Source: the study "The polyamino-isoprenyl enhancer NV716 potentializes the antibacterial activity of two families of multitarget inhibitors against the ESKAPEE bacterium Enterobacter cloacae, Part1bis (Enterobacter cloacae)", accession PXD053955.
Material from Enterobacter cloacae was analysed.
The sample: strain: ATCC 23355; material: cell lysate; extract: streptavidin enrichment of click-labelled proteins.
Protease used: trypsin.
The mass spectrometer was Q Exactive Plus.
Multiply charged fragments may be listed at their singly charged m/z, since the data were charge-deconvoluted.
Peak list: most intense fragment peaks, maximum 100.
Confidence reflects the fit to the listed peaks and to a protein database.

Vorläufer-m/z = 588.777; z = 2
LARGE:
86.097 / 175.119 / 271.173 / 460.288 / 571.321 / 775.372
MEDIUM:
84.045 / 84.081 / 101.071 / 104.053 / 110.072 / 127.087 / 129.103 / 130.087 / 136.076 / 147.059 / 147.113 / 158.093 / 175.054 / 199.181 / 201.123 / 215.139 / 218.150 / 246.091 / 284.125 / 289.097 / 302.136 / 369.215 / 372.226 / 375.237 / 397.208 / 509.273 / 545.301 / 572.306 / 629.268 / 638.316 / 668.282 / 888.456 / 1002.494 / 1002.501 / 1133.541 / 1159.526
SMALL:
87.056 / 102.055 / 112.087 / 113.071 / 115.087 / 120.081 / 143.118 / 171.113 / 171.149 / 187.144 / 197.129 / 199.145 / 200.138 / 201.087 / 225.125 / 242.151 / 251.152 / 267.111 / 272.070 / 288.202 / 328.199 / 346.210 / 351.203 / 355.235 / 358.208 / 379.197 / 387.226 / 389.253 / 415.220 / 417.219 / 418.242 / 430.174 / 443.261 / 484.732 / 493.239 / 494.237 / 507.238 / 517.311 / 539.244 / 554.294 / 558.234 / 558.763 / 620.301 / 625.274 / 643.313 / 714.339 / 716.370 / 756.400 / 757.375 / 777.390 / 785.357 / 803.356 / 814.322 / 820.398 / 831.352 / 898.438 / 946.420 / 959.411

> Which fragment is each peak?
147.113 [y1], 218.150 [y2], 346.210 [y3], 509.273 [y4], 638.316 [y5], 775.372 [y6], 888.456 [y7], 1002.501 [y8], 175.054 [b1], 289.097 [b2], 539.244 [b4], 668.282 [b5], 831.352 [b6], 959.411 [b7], 129.103 [y1-H2O], 130.087 [y1-NH3], 200.138 [y2-H2O], 201.123 [y2-NH3], 328.199 [y3-H2O], 620.301 [y5-H2O], 493.239 [y8-NH3(2+)], 272.070 [b2-NH3], 814.322 [b6-NH3], 147.059 [a1], 803.356 [a6], 430.174 [internal HEY], 494.237 [internal NLHE], 558.234 [internal HEYQ], 84.045 [Imm-E-H2O], 84.081 [Imm-K-NH3], 86.097 [Imm-L/I], 87.056 [Imm-N], 101.071 [Imm-Q], 102.055 [Imm-E], 104.053 [Imm-M], 110.072 [Imm-H], 136.076 [Imm-Y]

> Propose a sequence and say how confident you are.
{"(+43.01)-MNLHEYQAK": 0.85, "something unlisted": 0.15}

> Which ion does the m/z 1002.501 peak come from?
Ion y8 is the peak at m/z 1002.501: the last 8 residues (NLHEYQAK), charge 1+.